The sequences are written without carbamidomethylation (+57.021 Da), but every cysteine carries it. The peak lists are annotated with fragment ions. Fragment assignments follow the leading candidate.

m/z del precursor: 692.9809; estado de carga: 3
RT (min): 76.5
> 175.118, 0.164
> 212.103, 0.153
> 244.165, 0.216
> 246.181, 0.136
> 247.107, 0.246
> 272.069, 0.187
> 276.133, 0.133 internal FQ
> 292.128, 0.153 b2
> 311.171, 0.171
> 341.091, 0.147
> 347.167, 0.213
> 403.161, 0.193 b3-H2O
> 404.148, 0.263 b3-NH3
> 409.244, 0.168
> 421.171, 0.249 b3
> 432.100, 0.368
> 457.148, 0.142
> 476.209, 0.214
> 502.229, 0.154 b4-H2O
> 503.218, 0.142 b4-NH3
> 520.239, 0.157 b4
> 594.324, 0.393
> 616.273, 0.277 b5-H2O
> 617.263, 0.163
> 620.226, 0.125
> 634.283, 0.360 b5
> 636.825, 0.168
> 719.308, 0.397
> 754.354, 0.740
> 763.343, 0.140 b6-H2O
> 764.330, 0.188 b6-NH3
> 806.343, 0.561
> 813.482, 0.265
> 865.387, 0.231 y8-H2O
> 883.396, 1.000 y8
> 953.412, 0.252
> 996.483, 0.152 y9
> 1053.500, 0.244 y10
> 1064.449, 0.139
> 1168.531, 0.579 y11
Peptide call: QYEVNFQDGIDCGGAYIK (strong, 90%)
Mods: only the fixed ones | Chemical formula: C91H133N23O31S | Calculated monoisotopic mass: 2075.9259 Da | Error: -2.4 ppm | Backbone bonds with an ion: 8 of 17 | From protein: Calmegin (CLGN, O14967) | Peptide ends: one end was not made by the enzyme | Residues whose order the peaks leave open: Q1-Y2, F6-Q7, D11-K18

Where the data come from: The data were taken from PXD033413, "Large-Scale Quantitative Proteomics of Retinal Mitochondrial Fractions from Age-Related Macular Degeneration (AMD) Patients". The analysed material came from Homo sapiens. Sample conditions: material: retinal pigment epithelium, organelle-enriched fraction; clinical group: early AMD (Minnesota Grading System stage 2). Digestion of the proteins employed trypsin. Data were collected on Orbitrap Fusion Lumos.